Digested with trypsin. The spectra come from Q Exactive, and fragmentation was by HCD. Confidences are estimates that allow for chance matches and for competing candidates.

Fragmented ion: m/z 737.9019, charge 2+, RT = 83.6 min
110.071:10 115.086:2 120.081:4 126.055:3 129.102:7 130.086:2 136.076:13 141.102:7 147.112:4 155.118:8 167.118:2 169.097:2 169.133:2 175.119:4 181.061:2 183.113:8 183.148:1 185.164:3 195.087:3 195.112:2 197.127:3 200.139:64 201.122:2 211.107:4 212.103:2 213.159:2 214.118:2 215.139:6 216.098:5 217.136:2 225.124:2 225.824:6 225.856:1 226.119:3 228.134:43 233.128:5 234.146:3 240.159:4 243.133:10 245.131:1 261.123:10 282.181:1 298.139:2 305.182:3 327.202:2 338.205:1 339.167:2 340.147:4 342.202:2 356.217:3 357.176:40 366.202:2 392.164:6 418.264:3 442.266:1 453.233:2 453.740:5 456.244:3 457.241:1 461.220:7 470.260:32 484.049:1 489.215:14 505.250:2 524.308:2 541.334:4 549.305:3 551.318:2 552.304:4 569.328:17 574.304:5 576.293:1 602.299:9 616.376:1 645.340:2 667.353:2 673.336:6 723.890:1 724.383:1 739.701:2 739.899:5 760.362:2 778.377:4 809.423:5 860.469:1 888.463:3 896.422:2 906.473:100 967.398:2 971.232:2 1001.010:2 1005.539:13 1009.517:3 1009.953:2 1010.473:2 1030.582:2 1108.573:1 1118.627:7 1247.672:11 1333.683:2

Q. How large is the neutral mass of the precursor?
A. 1473.789 Da, where the mass equals 2 times (m/z − 1.00728).

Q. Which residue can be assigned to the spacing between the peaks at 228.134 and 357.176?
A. Peak-to-peak difference 129.042; matches glutamate (E), residue mass 129.043.

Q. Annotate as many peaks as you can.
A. y1 at 147.112, y2 at 234.146, y3 at 305.182, y4 at 418.264, y5 at 549.305, y7 at 809.423, y8 at 906.473, y8++ at 453.740, y9 at 1005.539, y10 at 1118.627, y11 at 1247.672, b2 at 228.134, b3 at 357.176, b4 at 470.260, b5 at 569.328, y1-H2O at 129.102, y1-NH3 at 130.086, y8-H2O at 888.463, b2-NH3 at 211.107, b3-H2O at 339.167, b3-NH3 at 340.147, b4-NH3 at 453.233, b5-H2O at 551.318, b5-NH3 at 552.304, a2 at 200.139, a4 at 442.266, a5 at 541.334, internal-PP-CO at 167.118, internal-VP-CO at 169.133, internal-LV-CO at 185.164, internal-PP at 195.112, internal-VP at 197.127, internal-LV at 213.159, internal-IE-CO at 215.139, internal-MI-CO at 217.136, internal-IE-H2O at 225.124, internal-PY-CO at 233.128, internal-IE at 243.133, internal-MI at 245.131, internal-PY at 261.123, internal-IEL-H2O at 338.205, internal-ELV at 342.202, internal-IEL at 356.217, internal-PYM at 392.164, internal-VPPY at 457.241, internal-PPYM at 489.215, internal-PYMI at 505.250, internal-PPYMI at 602.299, internal-PPYMIA at 673.336, Imm-Y at 136.076

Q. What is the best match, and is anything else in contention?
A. NIELVPPYMIASK (0.99)

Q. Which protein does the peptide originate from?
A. Actin-like protein 6A (ACTL6A, O96019), residues 214 to 226.